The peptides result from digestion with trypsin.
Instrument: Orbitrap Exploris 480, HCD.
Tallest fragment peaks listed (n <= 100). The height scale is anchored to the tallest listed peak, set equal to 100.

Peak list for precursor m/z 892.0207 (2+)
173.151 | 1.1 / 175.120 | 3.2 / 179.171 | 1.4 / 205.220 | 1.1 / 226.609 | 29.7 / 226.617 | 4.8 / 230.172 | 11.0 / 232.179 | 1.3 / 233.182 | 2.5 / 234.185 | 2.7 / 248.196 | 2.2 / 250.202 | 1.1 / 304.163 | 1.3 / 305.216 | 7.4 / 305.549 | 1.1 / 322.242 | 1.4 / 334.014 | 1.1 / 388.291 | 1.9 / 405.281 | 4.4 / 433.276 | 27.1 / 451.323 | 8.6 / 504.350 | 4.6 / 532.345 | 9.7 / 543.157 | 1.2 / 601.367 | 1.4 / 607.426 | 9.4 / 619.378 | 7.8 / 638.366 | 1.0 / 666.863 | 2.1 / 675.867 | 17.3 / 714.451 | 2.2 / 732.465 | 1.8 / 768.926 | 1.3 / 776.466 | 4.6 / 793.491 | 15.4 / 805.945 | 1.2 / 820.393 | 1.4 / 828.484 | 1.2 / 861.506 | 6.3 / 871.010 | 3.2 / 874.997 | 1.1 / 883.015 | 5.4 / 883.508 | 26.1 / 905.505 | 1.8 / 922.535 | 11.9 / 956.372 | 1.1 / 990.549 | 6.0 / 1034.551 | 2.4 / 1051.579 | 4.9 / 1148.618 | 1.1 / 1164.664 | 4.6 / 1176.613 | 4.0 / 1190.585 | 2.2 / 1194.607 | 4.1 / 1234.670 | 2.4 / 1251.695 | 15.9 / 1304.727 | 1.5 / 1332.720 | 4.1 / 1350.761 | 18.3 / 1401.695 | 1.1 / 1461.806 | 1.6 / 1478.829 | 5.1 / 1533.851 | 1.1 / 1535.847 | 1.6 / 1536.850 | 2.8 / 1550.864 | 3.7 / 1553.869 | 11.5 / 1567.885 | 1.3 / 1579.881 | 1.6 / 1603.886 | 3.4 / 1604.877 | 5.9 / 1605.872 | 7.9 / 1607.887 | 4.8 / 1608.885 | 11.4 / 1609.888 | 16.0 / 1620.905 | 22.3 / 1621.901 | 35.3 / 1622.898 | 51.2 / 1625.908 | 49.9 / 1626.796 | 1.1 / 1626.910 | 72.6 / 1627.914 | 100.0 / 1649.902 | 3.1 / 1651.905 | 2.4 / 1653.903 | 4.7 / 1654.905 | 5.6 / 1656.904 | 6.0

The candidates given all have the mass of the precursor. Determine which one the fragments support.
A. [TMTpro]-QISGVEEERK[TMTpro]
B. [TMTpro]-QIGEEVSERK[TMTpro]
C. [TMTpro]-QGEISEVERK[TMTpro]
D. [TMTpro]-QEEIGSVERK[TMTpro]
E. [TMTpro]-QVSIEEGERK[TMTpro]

Answer: E
Matches among the b and y ions: 7 for A, 7 for B, 7 for C, 7 for D and 17 for E.

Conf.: 99%
Matched peaks: 451.323 is y1, 607.426 is y2, 793.491 is y4, 922.535 is y5, 1051.579 is y6, 1164.664 is y7, 1251.695 is y8, 1350.761 is y9, 433.276 is b1, 532.345 is b2, 619.378 is b3, 732.465 is b4, 861.506 is b5, 990.549 is b6, 1176.613 is b8, 1332.720 is b9, 666.863 is b9++, 776.466 is y4-NH3, 905.505 is y5-NH3, 1034.551 is y6-NH3, 1234.670 is y8-NH3, 601.367 is b3-H2O, 714.451 is b4-H2O, 405.281 is a1, 504.350 is a2, 1148.618 is a8, 1304.727 is a9, 883.015 is precursor-H2O++, 883.508 is precursor-NH3++, 305.216 is intact tag